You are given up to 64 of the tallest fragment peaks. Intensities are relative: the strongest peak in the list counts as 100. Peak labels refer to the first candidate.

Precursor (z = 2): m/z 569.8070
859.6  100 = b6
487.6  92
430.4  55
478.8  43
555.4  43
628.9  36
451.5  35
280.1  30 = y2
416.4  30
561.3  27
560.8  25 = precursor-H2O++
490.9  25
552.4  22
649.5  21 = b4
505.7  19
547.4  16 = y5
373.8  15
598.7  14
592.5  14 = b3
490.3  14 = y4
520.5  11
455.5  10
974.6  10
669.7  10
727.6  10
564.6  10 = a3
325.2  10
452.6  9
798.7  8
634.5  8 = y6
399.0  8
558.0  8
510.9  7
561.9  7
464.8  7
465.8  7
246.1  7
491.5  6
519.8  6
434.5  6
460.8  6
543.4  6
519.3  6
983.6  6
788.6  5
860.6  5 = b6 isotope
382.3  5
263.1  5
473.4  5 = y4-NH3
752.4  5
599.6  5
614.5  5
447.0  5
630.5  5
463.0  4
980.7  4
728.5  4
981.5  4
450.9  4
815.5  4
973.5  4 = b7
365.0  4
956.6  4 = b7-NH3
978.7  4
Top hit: (tmtpro)-EASGPINF (99%)
Modified residues: a TMTpro tag on the N-terminus
Formula: C45[13C]7H80N10[15N]2O16
Theoretical neutral mass: 1137.5991 Da
Intensity explained: 27%
Neutral mass: 1137.599 Da

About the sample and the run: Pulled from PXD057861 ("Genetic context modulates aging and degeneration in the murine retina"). Source species: Mus musculus. Sample details: material: retina; mixed conditions: nine mouse strains at 4, 12 and 18 months, both sexes, plus pooled carrier channel. The sample was digested using trypsin. Peptides were fragmented with CID and the spectra were recorded on Orbitrap Eclipse. The fragment scans are low resolution (about ±0.5 m/z).